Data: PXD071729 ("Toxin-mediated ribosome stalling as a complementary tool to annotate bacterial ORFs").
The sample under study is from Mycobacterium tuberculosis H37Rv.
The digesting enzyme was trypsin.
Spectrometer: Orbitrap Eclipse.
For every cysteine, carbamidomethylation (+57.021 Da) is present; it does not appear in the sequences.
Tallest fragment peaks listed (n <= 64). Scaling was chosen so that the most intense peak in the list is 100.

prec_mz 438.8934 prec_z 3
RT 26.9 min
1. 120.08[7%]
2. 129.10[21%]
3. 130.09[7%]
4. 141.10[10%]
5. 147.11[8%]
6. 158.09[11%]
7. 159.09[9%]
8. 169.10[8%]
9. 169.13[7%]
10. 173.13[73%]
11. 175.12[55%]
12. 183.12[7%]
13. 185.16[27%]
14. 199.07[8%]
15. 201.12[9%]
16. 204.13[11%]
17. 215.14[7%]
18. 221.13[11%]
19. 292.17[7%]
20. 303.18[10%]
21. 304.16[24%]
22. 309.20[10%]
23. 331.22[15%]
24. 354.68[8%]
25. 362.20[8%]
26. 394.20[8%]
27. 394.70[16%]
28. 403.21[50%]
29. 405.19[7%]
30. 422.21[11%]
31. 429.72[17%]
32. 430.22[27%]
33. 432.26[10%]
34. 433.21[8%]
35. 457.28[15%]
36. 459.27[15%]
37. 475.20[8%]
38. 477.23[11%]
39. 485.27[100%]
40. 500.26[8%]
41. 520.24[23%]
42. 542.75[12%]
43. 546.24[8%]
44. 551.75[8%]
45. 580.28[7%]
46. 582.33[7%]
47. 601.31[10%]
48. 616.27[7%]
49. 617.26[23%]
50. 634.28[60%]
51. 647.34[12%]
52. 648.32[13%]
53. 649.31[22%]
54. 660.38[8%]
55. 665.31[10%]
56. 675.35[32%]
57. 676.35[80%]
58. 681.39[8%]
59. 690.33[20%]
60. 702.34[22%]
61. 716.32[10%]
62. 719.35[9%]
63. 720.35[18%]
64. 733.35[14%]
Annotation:
  485.27 b5+
  634.28 y5+
  175.12 y1+
  304.16 y2+
  617.26 y5-NH3+
  520.24 y4+
  457.28 a5+
  733.35 y6+
  158.09 y1-NH3+
  716.32 y6-NH3+
  681.39 b7+
  433.21 y3+
  582.33 b6+
  616.27 y5-H2O+
Peptide candidates:
- KVGEAPVNSEER (confidence 99%)
Modified residues: none
Formula: C54H91N17O21
Precursor mass error: +0.6 ppm
Matched intensity: 32%
Bond coverage: 7 of 11
Organism: Mycobacterium tuberculosis
Order not shown by the fragments: K1-A5